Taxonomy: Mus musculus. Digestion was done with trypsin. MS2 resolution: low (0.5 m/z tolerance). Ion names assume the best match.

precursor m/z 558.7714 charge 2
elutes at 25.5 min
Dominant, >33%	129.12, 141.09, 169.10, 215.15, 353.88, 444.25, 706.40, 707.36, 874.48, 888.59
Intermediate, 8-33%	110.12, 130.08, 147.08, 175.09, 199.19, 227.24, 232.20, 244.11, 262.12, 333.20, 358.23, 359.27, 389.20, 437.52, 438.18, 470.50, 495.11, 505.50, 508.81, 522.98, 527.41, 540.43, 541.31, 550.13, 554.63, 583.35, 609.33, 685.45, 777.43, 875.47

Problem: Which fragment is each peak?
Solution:
m/z 147.08: y1 +K
m/z 706.40: y6
m/z 353.88: y6^2+
m/z 777.43: y7 +A
m/z 389.20: y7^2+
m/z 874.48: y8 +P
m/z 129.12: y1-H2O
m/z 215.15: a2
m/z 609.33: y5 or b6
m/z 550.13: p-H2O^2+
m/z 707.36: y6 isotope
m/z 875.47: y8 isotope

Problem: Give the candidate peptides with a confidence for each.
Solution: EIPAPTNSC(cam)K
Conf.: confident

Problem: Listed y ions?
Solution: y1, y6, y7 and y8.

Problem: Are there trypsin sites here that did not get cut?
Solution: Count: 0.

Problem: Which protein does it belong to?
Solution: Zinc finger E-box-binding homeobox 1 (Zeb1, Q64318), residues 475 to 484.

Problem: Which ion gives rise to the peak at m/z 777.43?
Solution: m/z 777.43 is y7: the last 7 residues (APTNSCK), charge 1+.